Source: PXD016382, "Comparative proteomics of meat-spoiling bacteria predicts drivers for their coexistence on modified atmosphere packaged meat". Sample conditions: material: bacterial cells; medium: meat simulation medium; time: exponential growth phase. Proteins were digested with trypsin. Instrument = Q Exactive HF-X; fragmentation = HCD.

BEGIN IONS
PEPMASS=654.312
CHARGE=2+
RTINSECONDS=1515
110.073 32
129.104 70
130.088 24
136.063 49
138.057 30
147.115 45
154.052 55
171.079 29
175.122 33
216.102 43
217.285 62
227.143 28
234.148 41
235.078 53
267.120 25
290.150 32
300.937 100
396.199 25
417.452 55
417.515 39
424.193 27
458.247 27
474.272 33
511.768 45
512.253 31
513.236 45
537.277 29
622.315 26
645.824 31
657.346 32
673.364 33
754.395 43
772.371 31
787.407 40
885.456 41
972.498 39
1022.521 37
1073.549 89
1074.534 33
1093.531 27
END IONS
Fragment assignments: 171.079 b2-CH4SO, 175.122 y1, 235.078 b2, 290.150 y2, 458.247 y8²⁺, 474.272 y4, 537.277 y10²⁺, 622.315 precursor-CH4SO²⁺, 972.498 y9, 1073.549 y10
Sequence: SM[Oxidation]TGQNAQAIDR (99%)
Modifications: oxidation on M2 | Chemical formula: C50H86N18O21S | Matched intensity: 24% | Bond coverage: 6 of 11 | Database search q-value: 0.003